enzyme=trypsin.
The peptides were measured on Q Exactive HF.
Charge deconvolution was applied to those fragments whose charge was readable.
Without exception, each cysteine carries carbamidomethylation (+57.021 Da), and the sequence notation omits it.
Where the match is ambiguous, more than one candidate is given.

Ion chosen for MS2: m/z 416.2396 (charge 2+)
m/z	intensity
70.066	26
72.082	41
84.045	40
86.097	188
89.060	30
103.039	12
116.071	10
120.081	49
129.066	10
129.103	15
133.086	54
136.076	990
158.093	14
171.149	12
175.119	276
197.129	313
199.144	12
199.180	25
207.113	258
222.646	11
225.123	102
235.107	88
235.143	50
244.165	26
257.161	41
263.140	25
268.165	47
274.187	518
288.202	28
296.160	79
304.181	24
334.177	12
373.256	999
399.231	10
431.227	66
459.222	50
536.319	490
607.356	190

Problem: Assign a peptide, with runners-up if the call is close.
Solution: (pyro)-QLAYVVR (0.99)

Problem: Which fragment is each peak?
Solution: y3 at 373.256, Y immonium at 136.076, y2 at 274.187, y4 at 536.319, a2 at 197.129, y1 at 175.119, b2-H2O at 207.113, y5 at 607.356, L/I immonium at 86.097, b2 at 225.123, AY internal at 235.107, b3 at 296.160, a4 at 431.227, YV-CO internal at 235.143, b4 at 459.222, a3 at 268.165, V immonium at 72.082, y2-NH3 at 257.161, a1 at 84.045, YV internal at 263.140, y5 2+ at 304.181, y1-NH3 at 158.093, AYV internal at 334.177, VV internal at 199.144, VV-CO internal at 171.149

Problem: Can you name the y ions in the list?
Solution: y1, y2, y3, y4 and y5.

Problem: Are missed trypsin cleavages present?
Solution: The peptide contains none.

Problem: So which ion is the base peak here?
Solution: The peak at m/z 373.256 belongs to y3, i.e. the last 3 residues (VVR), charge 1+.